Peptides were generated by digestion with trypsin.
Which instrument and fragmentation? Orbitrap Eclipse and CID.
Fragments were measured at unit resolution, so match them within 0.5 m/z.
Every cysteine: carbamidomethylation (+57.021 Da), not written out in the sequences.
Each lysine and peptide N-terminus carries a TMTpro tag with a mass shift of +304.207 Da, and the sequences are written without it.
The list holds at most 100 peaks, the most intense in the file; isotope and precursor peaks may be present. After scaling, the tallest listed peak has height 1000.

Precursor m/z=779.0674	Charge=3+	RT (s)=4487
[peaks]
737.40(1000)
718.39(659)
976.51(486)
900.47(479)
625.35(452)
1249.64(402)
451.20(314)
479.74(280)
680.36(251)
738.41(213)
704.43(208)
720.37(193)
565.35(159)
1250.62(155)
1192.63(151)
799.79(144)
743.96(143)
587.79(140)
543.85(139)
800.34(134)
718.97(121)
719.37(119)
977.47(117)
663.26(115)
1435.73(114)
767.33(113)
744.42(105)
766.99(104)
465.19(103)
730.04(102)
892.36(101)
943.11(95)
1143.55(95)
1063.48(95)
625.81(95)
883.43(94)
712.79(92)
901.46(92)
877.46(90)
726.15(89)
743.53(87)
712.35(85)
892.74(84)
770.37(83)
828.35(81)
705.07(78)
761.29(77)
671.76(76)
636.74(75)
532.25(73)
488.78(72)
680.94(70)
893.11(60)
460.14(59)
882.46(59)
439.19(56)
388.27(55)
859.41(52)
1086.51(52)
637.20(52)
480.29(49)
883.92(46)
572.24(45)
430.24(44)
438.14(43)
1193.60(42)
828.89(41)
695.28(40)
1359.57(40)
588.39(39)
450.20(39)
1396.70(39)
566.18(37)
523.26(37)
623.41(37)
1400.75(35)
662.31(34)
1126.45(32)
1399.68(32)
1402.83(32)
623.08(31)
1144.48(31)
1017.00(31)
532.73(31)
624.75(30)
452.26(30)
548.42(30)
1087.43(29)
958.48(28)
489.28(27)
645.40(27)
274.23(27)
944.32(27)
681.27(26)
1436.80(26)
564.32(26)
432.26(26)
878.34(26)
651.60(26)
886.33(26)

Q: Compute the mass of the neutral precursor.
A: Applying (m/z − 1.00728) × 3 yields 2334.180 Da.

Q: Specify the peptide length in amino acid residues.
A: Number of residues: 15.

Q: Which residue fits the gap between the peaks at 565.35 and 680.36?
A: Difference 115.01, in line with aspartate (D) (residue mass 115.03).

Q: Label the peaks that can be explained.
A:
  451.20 y(1)
  452.26 y(1) M+1
  465.19 b(1)
  532.25 b(7)^2
  543.85 y(6)^2
  565.35 y(2)
  566.18 y(2) M+1
  572.24 y(7)^2
  587.79 b(8)-H2O^2
  625.35 b(9)^2
  636.74 y(8)^2
  645.40 b(3)-H2O
  663.26 b(3)
  680.36 y(3)
  718.39 b(10)^2
  720.37 y(4)-NH3
  730.04 y(10)^2
  737.40 y(4)
  738.41 y(4) M+1
  799.79 b(11)^2
  859.41 b(5)-H2O
  877.46 b(5)
  878.34 b(5) M+1
  882.46 y(5)-H2O
  883.43 y(5)-NH3
  900.47 y(5)
  901.46 y(5) M+1
  943.11 b(14)^2
  958.48 b(6)-H2O
  976.51 b(6)
  977.47 b(6) M+1
  1063.48 b(7)
  1086.51 y(6)
  1087.43 y(6) M+1
  1143.55 y(7)
  1144.48 y(7) M+1
  1192.63 b(8)
  1193.60 b(8) M+1
  1249.64 b(9)
  1250.62 b(9) M+1
  1359.57 y(9)
  1435.73 b(10)
  1436.80 b(10) M+1

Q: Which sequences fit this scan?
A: CPTLTVSEGWYGDNK
Chance of being right: 99%

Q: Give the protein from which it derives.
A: phosphoserine phosphatase (KY5_1405c, A0A291Q4J3), residues 41 to 55.

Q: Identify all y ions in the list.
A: y1, y2, y3, y4, y5, y6, y7, y8, y9 and y10.

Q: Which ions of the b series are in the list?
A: b1, b3, b5, b6, b7, b8, b9, b10, b11 and b14.

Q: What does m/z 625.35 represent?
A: The ion at m/z 625.35 is b(9)^2, corresponding to the first 9 residues (CPTLTVSEG), charge 2+.